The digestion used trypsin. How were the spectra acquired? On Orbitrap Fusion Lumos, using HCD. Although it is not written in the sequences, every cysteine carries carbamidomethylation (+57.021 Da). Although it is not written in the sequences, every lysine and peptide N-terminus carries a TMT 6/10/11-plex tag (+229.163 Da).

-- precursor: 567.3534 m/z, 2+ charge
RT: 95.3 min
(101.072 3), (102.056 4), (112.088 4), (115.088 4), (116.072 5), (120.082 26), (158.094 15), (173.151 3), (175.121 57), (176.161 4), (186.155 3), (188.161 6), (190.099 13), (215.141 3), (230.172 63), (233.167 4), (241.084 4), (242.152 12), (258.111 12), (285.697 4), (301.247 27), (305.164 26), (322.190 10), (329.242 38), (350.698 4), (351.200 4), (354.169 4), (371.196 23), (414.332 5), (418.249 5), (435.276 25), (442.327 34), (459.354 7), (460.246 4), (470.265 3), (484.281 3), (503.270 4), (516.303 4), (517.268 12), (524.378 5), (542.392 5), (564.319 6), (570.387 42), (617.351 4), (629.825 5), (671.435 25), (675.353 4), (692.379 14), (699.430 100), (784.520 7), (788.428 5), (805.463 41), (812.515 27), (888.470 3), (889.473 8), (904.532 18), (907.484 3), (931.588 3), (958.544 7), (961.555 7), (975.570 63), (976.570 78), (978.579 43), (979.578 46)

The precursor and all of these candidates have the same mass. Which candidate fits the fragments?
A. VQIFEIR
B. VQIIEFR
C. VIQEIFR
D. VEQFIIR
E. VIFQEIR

Option C, VIQEIFR. Ion types: b and y; matched: 5 for A, 7 for B, 11 for C, 3 for D and 5 for E.

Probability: 99%
Matched peaks: 101.072 (imm. Q) | 102.056 (imm. E) | 112.088 (imm. R-NH3) | 120.082 (imm. F) | 158.094 (y1-NH3) | 175.121 (y1) | 230.172 (whole tag) | 242.152 (IQ internal) | 258.111 (QE internal) | 301.247 (a1) | 305.164 (y2-NH3) | 322.190 (y2) | 329.242 (b1) | 371.196 (IQE internal) | 414.332 (a2) | 418.249 (y3-NH3) | 435.276 (y3) | 442.327 (b2) | 484.281 (IQEI internal) | 542.392 (a3) | 564.319 (y4) | 570.387 (b3) | 671.435 (a4) | 675.353 (y5-NH3) | 692.379 (y5) | 699.430 (b4) | 784.520 (a5) | 805.463 (y6) | 812.515 (b5)